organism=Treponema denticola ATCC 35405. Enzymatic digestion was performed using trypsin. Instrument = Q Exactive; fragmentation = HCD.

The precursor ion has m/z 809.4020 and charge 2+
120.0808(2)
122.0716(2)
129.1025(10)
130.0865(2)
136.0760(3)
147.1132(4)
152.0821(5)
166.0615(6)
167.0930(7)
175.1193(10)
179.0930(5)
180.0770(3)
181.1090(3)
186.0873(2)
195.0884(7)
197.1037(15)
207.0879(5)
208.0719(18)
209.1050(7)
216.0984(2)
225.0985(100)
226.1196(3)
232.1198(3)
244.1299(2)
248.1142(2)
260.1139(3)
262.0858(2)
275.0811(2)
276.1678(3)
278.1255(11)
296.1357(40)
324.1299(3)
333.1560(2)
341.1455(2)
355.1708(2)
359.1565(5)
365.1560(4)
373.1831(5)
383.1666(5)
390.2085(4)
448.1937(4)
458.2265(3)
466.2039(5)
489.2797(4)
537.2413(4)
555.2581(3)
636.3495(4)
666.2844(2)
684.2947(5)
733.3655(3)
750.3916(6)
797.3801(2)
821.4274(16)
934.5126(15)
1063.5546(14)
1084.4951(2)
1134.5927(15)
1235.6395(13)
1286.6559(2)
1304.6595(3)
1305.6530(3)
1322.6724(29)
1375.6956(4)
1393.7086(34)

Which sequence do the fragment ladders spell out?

The precursor ion at m/z 809.4020 carries charge 2+, so its neutral mass is 1616.789 Da.

For the y series, read from the C-terminus and start from water plus a proton (19.018):
y1 175.1193: +156.1015 = R
y2 276.1678: +101.0485 = T
y3 390.2085: +114.0407 = N
y4 489.2797: +99.0712 = V
y5 636.3495: +147.0698 = F
y6 750.3916: +114.0421 = N
y7 821.4274: +71.0358 = A
y8 934.5126: +113.0852 = L/I
y9 1063.5546: +129.0420 = E
y10 1134.5927: +71.0381 = A
y11 1235.6395: +101.0468 = T
y12 1322.6724: +87.0329 = S
y13 1393.7086: +71.0362 = A
Last y -> MH+ (whole peptide): 224.09 = possibly H + S

b ladder, starting at 1.007 for a proton, read from the N-terminus:
b2 225.0985: +224.0912 = possibly H + S
b3 296.1357: +71.0372 = A
b4 383.1666: +87.0309 = S
b6 555.2581: +172.0915 = possibly A + T
b7 684.2947: +129.0366 = E
b8 797.3801: +113.0854 = L/I

So far the sequence reads {224.0912}ASTAELANFVNTR, with masses in place of the unread parts. Each L may be isoleucine.

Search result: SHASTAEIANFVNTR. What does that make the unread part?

224.0912 = SH (calculated 224.091)
The whole peptide comes to 1616.791 Da, against 1616.789 measured.

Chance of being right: 99%
Peak identities:
175.1193 → y(1)
276.1678 → y(2)
390.2085 → y(3)
489.2797 → y(4)
636.3495 → y(5)
750.3916 → y(6)
821.4274 → y(7)
934.5126 → y(8)
1063.5546 → y(9)
1134.5927 → y(10)
1235.6395 → y(11)
1322.6724 → y(12)
1393.7086 → y(13)
225.0985 → b(2)
296.1357 → b(3)
383.1666 → b(4)
555.2581 → b(6)
684.2947 → b(7)
797.3801 → b(8)
373.1831 → y(3)-17
733.3655 → y(6)-17
1304.6595 → y(12)-18
1305.6530 → y(12)-17
1375.6956 → y(13)-18
207.0879 → b(2)-18
278.1255 → b(3)-18
365.1560 → b(4)-18
466.2039 → b(5)-18
537.2413 → b(6)-18
666.2844 → b(7)-18
197.1037 → a(2)
355.1708 → a(4)
181.1090 → int(HA-28)
186.0873 → int(AN)
209.1050 → int(HA)
216.0984 → int(NT)
333.1560 → int(ANF)
120.0808 → immonium F